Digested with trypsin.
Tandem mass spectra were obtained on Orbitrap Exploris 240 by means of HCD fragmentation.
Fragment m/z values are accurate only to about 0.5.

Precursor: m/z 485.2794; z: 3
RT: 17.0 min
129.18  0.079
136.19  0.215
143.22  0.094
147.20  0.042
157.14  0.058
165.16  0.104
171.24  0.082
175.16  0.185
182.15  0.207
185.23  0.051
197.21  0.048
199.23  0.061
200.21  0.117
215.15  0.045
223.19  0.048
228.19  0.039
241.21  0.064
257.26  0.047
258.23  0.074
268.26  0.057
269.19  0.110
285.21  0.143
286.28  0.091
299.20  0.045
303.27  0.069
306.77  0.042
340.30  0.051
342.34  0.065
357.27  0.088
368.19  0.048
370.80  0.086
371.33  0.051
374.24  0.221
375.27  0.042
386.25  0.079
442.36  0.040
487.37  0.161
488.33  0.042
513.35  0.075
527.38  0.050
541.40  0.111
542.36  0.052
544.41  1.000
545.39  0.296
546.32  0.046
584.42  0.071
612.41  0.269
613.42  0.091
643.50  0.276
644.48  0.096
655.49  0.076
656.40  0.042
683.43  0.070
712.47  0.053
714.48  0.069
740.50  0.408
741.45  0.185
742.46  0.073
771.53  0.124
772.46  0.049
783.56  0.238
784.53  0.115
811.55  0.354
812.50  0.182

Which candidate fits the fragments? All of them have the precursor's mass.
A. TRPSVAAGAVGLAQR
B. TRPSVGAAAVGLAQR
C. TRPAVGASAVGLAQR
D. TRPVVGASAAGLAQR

Choose A, TRPSVAAGAVGLAQR. The b and y ions that match come to 21 for A, 16 for B, 13 for C and 7 for D.

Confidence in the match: 99%
Ions assigned: {"157.14": "y(1)-H2O", "175.16": "y(1)", "241.21": "b(2)-NH3", "258.23": "b(2)", "285.21": "y(2)-H2O", "303.27": "y(2)", "306.77": "b(6)++", "342.34": "b(7)++", "357.27": "y(3)-NH3", "370.80": "b(8)++", "374.24": "y(3)", "375.27": "y(3) iso1", "442.36": "b(4)", "487.37": "y(4)", "488.33": "y(4) iso1", "527.38": "y(5)-NH3", "541.40": "b(5)", "542.36": "b(5) iso1", "544.41": "y(5)", "545.39": "y(5) iso1", "612.41": "b(6)", "613.42": "b(6) iso1", "643.50": "y(6)", "644.48": "y(6) iso1", "683.43": "b(7)", "714.48": "y(7)", "740.50": "b(8)", "741.45": "b(8) iso1", "771.53": "y(8)", "772.46": "y(8) iso1", "811.55": "b(9)", "812.50": "b(9) iso1"}